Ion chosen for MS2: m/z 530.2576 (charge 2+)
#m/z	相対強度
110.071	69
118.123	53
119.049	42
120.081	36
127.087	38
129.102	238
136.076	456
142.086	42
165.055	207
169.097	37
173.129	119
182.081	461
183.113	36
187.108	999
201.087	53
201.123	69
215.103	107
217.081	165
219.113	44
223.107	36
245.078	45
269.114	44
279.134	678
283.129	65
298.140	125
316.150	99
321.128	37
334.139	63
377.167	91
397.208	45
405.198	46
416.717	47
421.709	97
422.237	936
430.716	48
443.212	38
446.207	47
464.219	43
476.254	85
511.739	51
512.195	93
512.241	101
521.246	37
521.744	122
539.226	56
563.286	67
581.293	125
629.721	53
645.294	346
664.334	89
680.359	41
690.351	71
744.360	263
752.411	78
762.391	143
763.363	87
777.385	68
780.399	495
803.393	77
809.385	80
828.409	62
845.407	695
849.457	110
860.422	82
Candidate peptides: {"DVTVKM(+15.99)STY": 0.99}
Formula: C45H74N10O17S
Matched intensity: 49%
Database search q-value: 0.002
Source protein: Endoplasmic reticulum aminopeptidase 1 (ERAP1, Q9NZ08)
Position in protein: 237-245
Observed mass: 1058.501 Da
Order not shown by the fragments: D1-V2, K5-M6
Peaks accounted for: 187.108 a2, 845.407 y7, 182.081 y1, 136.076 Imm-Y, 645.294 y5, 744.360 y6, 298.140 b3-18, 581.293 y5-64, 521.744 prec-17(2+), 173.129 internal VT-28, 215.103 b2, 316.150 b3, 476.254 internal TVKM(+15.99), 860.422 b8-18, 690.351 b6, 201.123 internal VT, 777.385 b7, 283.129 y2, 430.716 b8-18(2+), 397.208 b4-18, 464.219 internal KM(+15.99)ST, 680.359 y6-64, 521.246 prec-18(2+), 183.113 internal VT-18

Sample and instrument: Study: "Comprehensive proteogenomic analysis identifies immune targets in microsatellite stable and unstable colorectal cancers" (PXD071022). This one is from Homo sapiens. The sample: material: primary tumor tissue (large intestine); clinical group: colorectal adenocarcinoma; extract: HLA class I peptides (W6/32 immunoprecipitation). These are peptides measured without any protease digest. What were the spectra measured on? Orbitrap Ascend.